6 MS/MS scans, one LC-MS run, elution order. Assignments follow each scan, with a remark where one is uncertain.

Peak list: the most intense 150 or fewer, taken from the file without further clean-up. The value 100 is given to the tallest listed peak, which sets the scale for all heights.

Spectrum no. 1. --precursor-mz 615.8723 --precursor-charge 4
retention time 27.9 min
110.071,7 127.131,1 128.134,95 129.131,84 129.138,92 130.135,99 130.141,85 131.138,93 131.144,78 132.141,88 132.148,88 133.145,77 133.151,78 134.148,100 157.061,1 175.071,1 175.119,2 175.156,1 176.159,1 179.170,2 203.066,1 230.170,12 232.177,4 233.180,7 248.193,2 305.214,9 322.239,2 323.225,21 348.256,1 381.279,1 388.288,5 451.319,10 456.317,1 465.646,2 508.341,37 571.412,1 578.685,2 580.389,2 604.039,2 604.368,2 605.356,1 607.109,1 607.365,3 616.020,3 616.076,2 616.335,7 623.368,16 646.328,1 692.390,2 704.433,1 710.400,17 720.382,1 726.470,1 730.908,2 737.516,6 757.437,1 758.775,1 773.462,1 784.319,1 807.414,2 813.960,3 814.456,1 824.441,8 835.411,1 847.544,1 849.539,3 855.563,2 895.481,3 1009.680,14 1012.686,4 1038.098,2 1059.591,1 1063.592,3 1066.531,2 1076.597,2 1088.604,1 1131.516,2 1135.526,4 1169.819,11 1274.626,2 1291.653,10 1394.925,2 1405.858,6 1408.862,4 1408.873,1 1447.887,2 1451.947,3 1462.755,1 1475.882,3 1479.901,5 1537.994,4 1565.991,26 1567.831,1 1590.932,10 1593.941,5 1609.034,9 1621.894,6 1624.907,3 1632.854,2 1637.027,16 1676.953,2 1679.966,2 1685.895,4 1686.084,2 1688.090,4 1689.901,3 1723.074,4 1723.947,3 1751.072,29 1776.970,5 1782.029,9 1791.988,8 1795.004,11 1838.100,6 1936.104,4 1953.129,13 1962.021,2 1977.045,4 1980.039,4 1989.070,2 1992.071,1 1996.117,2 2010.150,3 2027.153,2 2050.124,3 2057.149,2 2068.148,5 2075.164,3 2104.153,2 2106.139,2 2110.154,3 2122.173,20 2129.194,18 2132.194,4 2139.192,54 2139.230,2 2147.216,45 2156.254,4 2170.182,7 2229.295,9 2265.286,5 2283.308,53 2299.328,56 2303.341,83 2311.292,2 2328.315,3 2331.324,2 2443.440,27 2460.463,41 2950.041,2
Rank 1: (+304.21)-K(+304.21)K(+304.21)PGAGNANSN(+0.98)GK(+304.21)
Probability correct: 99%
Also possible: n/a
Calculated monoisotopic mass: 2459.4602 Da | Intensity explained: 66%
Peak assignments:
- 127.131: reporter
- 128.134: reporter
- 129.131: reporter
- 129.138: reporter
- 130.135: reporter
- 130.141: reporter
- 131.138: reporter
- 131.144: reporter
- 132.141: reporter
- 132.148: reporter
- 133.145: reporter
- 133.151: reporter
- 134.148: reporter
- 305.214: whole tag
- 451.319: y1
- 465.646: b5^3+
- 508.341: y2
- 605.356: y3-18
- 623.368: y3
- 646.328: y11^2+
- 692.390: y4-18
- 710.400: y4
- 726.470: b6^2+
- 737.516: b1
- 807.414: y5-17
- 824.441: y5
- 895.481: y6
- 1169.819: b2
- 1274.626: y11-17
- 1291.653: y11
- 1394.925: b5
- 1451.947: b6
- 1537.994: a7
- 1565.991: b7
- 1609.034: a8
- 1637.027: b8
- 1723.074: a9
- 1723.947: y12
- 1751.072: b9
- 1838.100: b10
- 1936.104: b11-17
- 1953.129: b11
- 2010.150: b12
- 2460.463: parent

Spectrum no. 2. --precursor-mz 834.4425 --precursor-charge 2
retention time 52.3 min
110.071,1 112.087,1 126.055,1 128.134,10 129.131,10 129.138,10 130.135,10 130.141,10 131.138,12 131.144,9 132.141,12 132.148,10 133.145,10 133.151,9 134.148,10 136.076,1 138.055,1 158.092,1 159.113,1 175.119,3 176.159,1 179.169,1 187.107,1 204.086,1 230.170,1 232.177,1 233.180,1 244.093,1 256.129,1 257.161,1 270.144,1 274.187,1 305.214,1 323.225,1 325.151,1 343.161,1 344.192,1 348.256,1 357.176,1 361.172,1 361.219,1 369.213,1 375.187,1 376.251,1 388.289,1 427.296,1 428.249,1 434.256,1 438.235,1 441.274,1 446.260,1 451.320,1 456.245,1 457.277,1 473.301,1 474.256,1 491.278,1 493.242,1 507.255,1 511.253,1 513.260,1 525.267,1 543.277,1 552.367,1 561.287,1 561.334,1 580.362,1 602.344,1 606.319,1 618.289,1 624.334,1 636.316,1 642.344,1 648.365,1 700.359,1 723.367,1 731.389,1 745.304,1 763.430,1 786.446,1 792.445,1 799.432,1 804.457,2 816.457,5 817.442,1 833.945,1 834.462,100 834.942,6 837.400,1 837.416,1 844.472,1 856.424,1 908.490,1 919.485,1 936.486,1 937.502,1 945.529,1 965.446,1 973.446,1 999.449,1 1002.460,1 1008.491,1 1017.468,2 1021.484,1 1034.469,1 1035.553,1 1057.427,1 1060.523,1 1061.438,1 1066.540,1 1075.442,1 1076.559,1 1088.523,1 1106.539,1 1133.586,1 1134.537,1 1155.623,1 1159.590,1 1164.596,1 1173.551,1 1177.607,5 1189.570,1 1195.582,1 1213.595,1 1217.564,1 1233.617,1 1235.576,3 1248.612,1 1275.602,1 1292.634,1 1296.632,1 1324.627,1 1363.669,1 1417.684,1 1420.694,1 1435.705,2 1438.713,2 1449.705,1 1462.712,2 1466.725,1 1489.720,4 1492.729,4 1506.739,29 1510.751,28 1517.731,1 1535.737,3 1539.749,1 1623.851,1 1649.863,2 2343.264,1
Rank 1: (+304.21)-ADTMTLEEK(+304.21) with a sodium ion in place of a proton (+21.982 Da) (unlocalised)
Probability correct: 40%
Also possible: anything else (60%)
Peak assignments:
- 128.134: reporter
- 129.131: reporter
- 129.138: reporter
- 130.135: reporter
- 130.141: reporter
- 131.138: reporter
- 131.144: reporter
- 132.141: reporter
- 132.148: reporter
- 133.145: reporter
- 133.151: reporter
- 134.148: reporter
- 305.214: whole tag
- 348.256: a1
- 376.251: b1
- 451.320: y1
- 491.278: b2
- 580.362: y2
- 723.367: b4
- 731.389: y3
- 844.472: y4
- 919.485: b6-18
- 937.502: b6
- 1060.523: a7
- 1076.559: y6
- 1088.523: b7
- 1159.590: y7-18
- 1177.607: y7
- 1189.570: a8
- 1217.564: b8
- 1275.602: y8-17
- 1292.634: y8

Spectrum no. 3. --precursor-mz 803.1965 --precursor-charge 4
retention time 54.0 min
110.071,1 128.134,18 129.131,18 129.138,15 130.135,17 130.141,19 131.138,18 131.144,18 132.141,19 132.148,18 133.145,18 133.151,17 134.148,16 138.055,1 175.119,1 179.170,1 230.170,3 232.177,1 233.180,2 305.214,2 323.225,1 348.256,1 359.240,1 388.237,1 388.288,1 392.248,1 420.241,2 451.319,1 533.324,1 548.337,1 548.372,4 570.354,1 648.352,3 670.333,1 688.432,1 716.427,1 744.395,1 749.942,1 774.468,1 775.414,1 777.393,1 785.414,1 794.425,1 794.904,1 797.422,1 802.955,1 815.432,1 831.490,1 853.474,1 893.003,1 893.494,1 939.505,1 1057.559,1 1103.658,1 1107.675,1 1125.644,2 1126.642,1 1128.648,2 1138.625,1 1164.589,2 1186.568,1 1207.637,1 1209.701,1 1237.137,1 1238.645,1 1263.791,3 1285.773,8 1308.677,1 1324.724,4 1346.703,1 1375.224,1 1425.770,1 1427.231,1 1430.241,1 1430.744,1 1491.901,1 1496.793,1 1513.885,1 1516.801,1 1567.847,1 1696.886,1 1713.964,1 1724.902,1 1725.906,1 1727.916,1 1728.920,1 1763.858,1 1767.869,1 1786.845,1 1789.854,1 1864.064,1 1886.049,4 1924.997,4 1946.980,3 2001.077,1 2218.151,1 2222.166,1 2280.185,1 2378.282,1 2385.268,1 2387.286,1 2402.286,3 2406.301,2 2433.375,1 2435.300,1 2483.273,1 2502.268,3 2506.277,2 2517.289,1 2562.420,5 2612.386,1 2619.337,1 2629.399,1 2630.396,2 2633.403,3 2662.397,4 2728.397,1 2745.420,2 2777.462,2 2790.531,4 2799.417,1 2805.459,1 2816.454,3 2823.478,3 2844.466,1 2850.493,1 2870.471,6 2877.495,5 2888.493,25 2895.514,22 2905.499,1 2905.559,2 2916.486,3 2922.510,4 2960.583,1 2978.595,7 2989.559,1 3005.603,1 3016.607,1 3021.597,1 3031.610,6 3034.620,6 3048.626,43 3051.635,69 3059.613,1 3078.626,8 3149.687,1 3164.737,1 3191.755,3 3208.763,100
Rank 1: (+304.21)-DLDEK(+304.21)DTAAELDK(+304.21)GPEPK(+304.21) plus a sodium ion in place of a proton (+21.982 Da), site not determined
Probability correct: 40%
Also possible: anything else (60%)
Peak assignments:
- 128.134: reporter
- 129.131: reporter
- 129.138: reporter
- 130.135: reporter
- 130.141: reporter
- 131.138: reporter
- 131.144: reporter
- 132.141: reporter
- 132.148: reporter
- 133.145: reporter
- 133.151: reporter
- 134.148: reporter
- 305.214: whole tag
- 392.248: a1
- 420.241: b1
- 451.319: y1
- 533.324: b2
- 548.372: y2
- 648.352: b3
- 774.468: y4
- 775.414: b9-18^2+
- 777.393: b4
- 831.490: y5
- 893.003: y11^2+
- 1209.701: b5
- 1263.791: y6
- 1324.724: b6
- 1425.770: b7
- 1513.885: y8
- 1567.847: b9
- 1696.886: b10
- 1713.964: y10
- 1886.049: y12
- 1946.980: b12
- 2001.077: y13
- 2433.375: y14
- 2562.420: y15
- 2662.397: b16
- 2790.531: y17

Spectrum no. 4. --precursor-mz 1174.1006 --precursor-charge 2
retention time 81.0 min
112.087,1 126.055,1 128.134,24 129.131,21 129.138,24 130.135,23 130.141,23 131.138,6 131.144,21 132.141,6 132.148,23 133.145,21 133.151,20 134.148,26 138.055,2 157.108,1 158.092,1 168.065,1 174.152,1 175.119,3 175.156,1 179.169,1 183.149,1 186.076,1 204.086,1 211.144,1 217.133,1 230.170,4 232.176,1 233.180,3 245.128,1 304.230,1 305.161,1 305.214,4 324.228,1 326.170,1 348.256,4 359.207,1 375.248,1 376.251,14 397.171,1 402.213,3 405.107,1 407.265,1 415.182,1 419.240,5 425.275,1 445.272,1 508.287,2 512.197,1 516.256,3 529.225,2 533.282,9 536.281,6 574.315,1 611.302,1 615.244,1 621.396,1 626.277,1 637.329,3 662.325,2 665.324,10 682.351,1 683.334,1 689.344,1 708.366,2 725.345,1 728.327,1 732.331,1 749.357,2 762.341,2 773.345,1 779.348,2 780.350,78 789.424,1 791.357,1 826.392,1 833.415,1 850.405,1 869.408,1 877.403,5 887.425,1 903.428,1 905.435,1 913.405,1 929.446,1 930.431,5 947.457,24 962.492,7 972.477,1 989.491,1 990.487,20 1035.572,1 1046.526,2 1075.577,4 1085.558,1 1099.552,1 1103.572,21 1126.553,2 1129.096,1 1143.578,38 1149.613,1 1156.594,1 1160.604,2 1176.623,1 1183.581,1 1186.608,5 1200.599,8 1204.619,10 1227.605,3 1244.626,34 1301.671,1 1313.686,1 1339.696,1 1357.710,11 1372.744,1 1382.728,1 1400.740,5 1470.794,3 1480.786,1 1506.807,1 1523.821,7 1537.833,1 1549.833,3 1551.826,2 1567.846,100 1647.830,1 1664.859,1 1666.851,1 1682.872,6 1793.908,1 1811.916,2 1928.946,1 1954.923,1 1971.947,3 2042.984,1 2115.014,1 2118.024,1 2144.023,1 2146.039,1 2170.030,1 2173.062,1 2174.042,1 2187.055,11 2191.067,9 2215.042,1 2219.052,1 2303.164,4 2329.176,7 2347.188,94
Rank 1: (+304.21)-AC(+57.02)EDPLITPVPTSENPFR
Probability correct: 99%
Also possible: n/a
Calculated monoisotopic mass: 2346.1850 Da | Intensity explained: 90%
Peak assignments:
- 112.087: imm R-17
- 128.134: reporter
- 129.131: reporter
- 129.138: reporter
- 130.135: reporter
- 130.141: reporter
- 131.138: reporter
- 131.144: reporter
- 132.141: reporter
- 132.148: reporter
- 133.145: reporter
- 133.151: reporter
- 134.148: reporter
- 157.108: y1-18
- 158.092: y1-17
- 175.119: y1
- 183.149: int. PL-28
- 211.144: int. PL
- 217.133: int. PF-28
- 245.128: int. PF
- 305.161: y2-17
- 305.214: whole tag
- 324.228: int. PLI
- 326.170: int. DPL
- 348.256: a1
- 376.251: b1
- 402.213: y3-17
- 405.107: int. C(+57.02)ED
- 415.182: int. PTSE
- 419.240: y3
- 425.275: int. PLIT
- 508.287: a2
- 516.256: y4-17
- 529.225: int. PTSEN
- 533.282: y4
- 536.281: b2
- 611.302: int. PVPTSE
- 621.396: int. PLITPV
- 626.277: int. PTSENP
- 637.329: a3
- 662.325: y5
- 665.324: b3
- 732.331: y6-17
- 749.357: y6
- 762.341: b4-18
- 780.350: b4
- 850.405: y7
- 877.403: b5
- 929.446: y8-18
- 930.431: y8-17
- 947.457: y8
- 962.492: a6
- 972.477: b6-18
- 990.487: b6
- 1046.526: y9
- 1075.577: a7
- 1085.558: b7-18
- 1103.572: b7
- 1126.553: y10-17
- 1143.578: y10
- 1176.623: a8
- 1186.608: b8-18
- 1204.619: b8
- 1227.605: y11-17
- 1244.626: y11
- 1301.671: b9
- 1339.696: y12-18
- 1357.710: y12
- 1372.744: a10
- 1382.728: b10-18
- 1400.740: b10
- 1470.794: y13
- 1549.833: y14-18
- 1567.846: y14
- 1664.859: y15-18
- 1682.872: y15
- 1793.908: y16-18
- 1811.916: y16
- 1928.946: b15
- 1954.923: y17-17
- 1971.947: y17
- 2173.062: b17
- 2347.188: parent

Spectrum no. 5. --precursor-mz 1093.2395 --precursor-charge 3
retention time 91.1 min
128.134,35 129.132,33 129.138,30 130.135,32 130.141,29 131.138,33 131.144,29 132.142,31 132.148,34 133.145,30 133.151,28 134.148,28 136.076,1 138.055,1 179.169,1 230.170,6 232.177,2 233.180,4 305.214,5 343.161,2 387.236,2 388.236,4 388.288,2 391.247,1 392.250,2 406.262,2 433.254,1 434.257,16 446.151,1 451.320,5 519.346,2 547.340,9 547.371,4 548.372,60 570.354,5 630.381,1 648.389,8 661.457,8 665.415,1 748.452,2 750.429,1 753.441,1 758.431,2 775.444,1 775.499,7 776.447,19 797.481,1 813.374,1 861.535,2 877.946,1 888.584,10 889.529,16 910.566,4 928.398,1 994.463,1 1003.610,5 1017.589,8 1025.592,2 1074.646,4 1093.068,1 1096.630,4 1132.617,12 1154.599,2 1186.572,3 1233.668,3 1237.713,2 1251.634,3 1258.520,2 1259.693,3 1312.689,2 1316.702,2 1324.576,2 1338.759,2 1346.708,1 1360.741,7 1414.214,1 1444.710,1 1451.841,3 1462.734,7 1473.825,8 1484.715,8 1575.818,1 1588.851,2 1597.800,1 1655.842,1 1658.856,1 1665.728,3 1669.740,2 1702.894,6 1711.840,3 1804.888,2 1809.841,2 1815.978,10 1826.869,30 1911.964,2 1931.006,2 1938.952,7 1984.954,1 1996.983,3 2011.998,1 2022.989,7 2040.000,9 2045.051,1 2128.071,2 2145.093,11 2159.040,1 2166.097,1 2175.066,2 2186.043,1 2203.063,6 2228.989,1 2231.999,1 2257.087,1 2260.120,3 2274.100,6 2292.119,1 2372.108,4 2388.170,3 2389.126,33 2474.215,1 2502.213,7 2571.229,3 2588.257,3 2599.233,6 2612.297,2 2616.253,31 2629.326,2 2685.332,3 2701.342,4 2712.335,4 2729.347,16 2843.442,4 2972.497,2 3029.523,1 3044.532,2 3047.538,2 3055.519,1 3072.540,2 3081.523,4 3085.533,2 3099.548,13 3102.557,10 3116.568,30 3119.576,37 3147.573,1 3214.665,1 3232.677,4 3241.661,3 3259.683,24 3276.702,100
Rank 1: (+304.21)-EITQIQDTNDINDITYADLNLPK(+304.21) and a sodium ion in place of a proton (+21.982 Da), position not fixed by the fragments
Probability correct: 90%
Also possible: n/a
Peak assignments:
- 128.134: reporter
- 129.132: reporter
- 129.138: reporter
- 130.135: reporter
- 130.141: reporter
- 131.138: reporter
- 131.144: reporter
- 132.142: reporter
- 132.148: reporter
- 133.145: reporter
- 133.151: reporter
- 134.148: reporter
- 136.076: imm Y
- 305.214: whole tag
- 343.161: int. NDI
- 406.262: a1
- 434.257: b1
- 446.151: int. DTND
- 451.320: y1
- 519.346: a2
- 547.340: b2
- 548.372: y2
- 630.381: b3-18
- 648.389: b3
- 661.457: y3
- 748.452: a4
- 758.431: b4-18
- 775.499: y4
- 776.447: b4
- 861.535: a5
- 888.584: y5
- 889.529: b5
- 1003.610: y6
- 1017.589: b6
- 1074.646: y7
- 1132.617: b7
- 1186.572: y18-17^2+
- 1233.668: b8
- 1237.713: y8
- 1251.634: y19^2+
- 1338.759: y9
- 1414.214: y22-17^2+
- 1444.710: b10-18
- 1451.841: y10
- 1462.734: b10
- 1575.818: b11
- 1588.851: y11
- 1702.894: y12
- 1809.841: b13-17
- 1815.978: y13
- 1826.869: b13
- 1931.006: y14
- 2022.989: b15-18
- 2045.051: y15
- 2128.071: y16-18
- 2186.043: b16-18
- 2257.087: b17-18
- 2372.108: b18-18
- 2599.233: b20-18
- 2612.297: y20-18
- 2712.335: b21-18

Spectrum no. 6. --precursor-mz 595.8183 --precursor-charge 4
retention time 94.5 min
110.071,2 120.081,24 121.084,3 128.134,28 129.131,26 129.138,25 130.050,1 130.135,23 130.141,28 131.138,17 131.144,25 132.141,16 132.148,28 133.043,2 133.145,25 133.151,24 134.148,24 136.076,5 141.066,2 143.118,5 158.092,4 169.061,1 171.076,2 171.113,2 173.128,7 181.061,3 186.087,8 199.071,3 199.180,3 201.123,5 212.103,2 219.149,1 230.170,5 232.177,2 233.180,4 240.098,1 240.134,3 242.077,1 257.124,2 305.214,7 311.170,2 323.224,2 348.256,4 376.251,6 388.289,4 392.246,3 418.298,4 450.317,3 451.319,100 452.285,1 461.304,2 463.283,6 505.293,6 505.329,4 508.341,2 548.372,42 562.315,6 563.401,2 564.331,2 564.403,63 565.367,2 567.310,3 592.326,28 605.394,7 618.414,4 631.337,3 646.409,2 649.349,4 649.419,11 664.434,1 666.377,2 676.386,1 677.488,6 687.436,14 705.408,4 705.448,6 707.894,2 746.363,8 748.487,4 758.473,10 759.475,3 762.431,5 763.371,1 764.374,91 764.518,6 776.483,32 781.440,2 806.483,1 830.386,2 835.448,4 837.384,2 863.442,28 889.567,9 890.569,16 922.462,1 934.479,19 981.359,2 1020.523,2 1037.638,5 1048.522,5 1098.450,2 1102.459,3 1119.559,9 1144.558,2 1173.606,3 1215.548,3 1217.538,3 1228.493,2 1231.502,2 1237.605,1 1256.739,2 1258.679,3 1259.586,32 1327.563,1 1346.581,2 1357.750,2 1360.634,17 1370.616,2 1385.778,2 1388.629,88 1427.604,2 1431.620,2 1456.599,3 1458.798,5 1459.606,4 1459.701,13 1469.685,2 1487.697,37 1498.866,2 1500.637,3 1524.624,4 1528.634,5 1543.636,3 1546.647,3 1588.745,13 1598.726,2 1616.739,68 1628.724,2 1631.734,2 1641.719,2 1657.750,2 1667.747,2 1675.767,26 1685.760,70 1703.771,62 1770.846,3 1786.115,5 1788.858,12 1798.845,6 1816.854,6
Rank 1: (+304.21)-SAELGC(+57.02)TVDEVESLIK(+304.21), carrying a sodium ion in place of a proton (+21.982 Da) at an undetermined site
Probability correct: 90%
Also possible: n/a
Species: Rattus norvegicus
Peak assignments:
- 128.134: reporter
- 129.131: reporter
- 129.138: reporter
- 130.135: reporter
- 130.141: reporter
- 131.138: reporter
- 131.144: reporter
- 132.141: reporter
- 132.148: reporter
- 133.043: imm C(cam)
- 133.145: reporter
- 133.151: reporter
- 134.148: reporter
- 143.118: int. LG-28
- 171.113: int. LG
- 173.128: int. TV-28
- 201.123: int. TV
- 305.214: whole tag
- 392.246: b1
- 451.319: y1
- 463.283: b2
- 564.331: a3
- 564.403: y2
- 592.326: b3
- 677.488: y3
- 705.408: b4
- 762.431: b5
- 764.518: y4
- 922.462: b6
- 1258.679: y8
- 1259.586: b9
- 1357.750: y9
- 1360.634: a10
- 1370.616: b10-18
- 1388.629: b10
- 1458.798: y10
- 1459.701: a11
- 1469.685: b11-18
- 1487.697: b11
- 1588.745: a12
- 1598.726: b12-18
- 1616.739: b12
- 1675.767: a13
- 1685.760: b13-18
- 1703.771: b13
- 1788.858: a14
- 1798.845: b14-18
- 1816.854: b14

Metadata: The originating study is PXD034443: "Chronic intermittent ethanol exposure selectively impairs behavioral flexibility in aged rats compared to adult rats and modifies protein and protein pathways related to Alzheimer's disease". Species sampled: Rattus norvegicus. The sample: material: hippocampus; time: aged (70 weeks old at start); tmt mix: ethanol gavage and water gavage rats; fraction: 18. Protease: trypsin. For these measurements the instrument was Q Exactive HF.